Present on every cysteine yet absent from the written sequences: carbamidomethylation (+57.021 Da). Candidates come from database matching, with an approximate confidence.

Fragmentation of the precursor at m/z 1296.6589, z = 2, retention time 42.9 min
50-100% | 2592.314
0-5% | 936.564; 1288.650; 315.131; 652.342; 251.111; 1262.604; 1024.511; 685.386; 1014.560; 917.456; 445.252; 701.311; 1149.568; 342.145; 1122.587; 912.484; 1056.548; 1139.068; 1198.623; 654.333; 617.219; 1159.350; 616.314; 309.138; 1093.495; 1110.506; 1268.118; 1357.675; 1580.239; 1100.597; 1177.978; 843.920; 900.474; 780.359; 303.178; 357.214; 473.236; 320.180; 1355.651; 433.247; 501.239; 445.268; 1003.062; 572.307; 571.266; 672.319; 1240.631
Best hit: NSGTIGGNIANGSPIGDMPPALIAAGAR, about even
Observed mass: 2591.303 Da
Interpreted peaks:
y3 303.178
b4-H2O 342.145
y5 445.252
b5 473.236
y10 936.564
p 2592.314

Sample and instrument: The sample material stems from Caulobacter vibrioides NA1000. Conditions of this sample: strain: NA1000; material: whole cells. The proteins underwent trypsin digestion. Tandem mass spectra were obtained on timsTOF Pro.